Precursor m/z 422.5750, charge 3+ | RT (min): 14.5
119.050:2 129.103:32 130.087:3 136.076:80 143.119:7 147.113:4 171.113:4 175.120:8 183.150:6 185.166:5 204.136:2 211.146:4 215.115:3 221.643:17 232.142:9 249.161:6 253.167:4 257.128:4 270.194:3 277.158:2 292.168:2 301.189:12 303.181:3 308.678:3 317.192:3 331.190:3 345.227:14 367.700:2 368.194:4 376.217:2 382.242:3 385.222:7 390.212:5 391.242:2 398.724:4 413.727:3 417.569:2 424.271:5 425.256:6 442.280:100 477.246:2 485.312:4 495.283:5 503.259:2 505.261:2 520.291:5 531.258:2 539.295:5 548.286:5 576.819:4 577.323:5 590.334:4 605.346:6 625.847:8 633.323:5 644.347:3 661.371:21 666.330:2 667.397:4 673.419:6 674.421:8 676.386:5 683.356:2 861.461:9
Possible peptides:
1. LYKGQAYPLGR (99%)
Chemical formula: C59H92N16O15
Cleavages seen: 9 of 10
Measured neutral mass: 1264.703 Da
Residues the ladder does not order: G4-Q5
Fragment matches: y1 175.120 | y2 232.142 | y3 345.227 | y4 442.280 | y4^2 221.643 | y5 605.346 | y6 676.386 | y8 861.461 | y9^2 495.283 | y10^2 576.819 | b2 277.158 | b5 590.334 | b6 661.371 | b6^2 331.190 | y2-17 215.115 | y4-17 425.256 | b6-17 644.347 | a2 249.161 | internal LG-28 143.119 | internal LG 171.113 | internal PL-28 183.150 | internal PL 211.146 | internal GQA 257.128 | internal YK 292.168 | internal KGQA 385.222 | internal YKGQ 477.246 | Y immonium 136.076 | y10^2 M+1 577.323
Probably co-isolated: LRPGDKLALPGK, charge 3, m/z 422.27; its peaks: y1 147.113 | y2 204.136 | b2 270.194 | y3 301.189 | b4 424.271 | y5 485.312 | b5 539.295 | b6 667.397

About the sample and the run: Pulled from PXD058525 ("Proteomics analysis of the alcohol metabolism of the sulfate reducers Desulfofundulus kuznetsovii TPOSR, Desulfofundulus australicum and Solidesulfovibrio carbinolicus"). Enzyme: trypsin. The spectra come from Orbitrap Exploris 480, and fragmentation was by HCD.